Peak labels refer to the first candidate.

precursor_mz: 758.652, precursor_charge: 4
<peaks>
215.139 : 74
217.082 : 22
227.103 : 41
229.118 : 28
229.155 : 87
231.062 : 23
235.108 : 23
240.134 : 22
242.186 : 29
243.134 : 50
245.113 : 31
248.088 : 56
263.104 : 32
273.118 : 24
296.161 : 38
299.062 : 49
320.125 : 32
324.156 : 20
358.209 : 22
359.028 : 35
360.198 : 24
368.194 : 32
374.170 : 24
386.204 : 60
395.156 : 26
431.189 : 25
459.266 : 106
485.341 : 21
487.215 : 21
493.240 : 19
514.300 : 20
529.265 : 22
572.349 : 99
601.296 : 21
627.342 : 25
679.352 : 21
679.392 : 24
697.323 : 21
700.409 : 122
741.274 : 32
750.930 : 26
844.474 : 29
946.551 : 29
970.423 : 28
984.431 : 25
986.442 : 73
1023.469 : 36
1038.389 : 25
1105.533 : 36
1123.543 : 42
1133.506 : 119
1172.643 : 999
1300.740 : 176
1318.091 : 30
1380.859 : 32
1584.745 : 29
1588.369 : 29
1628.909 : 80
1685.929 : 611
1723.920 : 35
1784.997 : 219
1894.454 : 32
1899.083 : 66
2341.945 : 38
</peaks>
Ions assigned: {"215.139": "a2", "227.103": "internal-PE", "242.186": "internal-LK", "243.134": "b2", "273.118": "internal-GGAS", "296.161": "b3-H2O", "320.125": "internal-DGF", "360.198": "y3", "374.170": "internal-PEF", "459.266": "y4", "529.265": "b5", "572.349": "y5", "601.296": "internal-PEFVQ", "700.409": "y6", "750.930": "y13²⁺", "946.551": "y8", "986.442": "b10", "1133.506": "b11", "1172.643": "y10", "1300.740": "y11", "1628.909": "y15", "1685.929": "y16", "1784.997": "y17"}
What it could be:
- ELASQADVDGFLVGGASLKPEFVQIVNAR with an M+1 precursor, 99%
Modified residues: none; Theoretical neutral mass: 3029.5822 Da; Bond coverage: 15 of 28; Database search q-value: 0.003; Observed mass: 3030.579 Da (M+1 peak); Residues whose order the peaks leave open: E1-L2, A3-Q5, A6-G10, G15-A16, S17-L18, P20-E21, F22-V23, N27-R29

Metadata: Experimental condition: extract: tryptic digest. The peptides result from digestion with trypsin. Instrument | Q Exactive.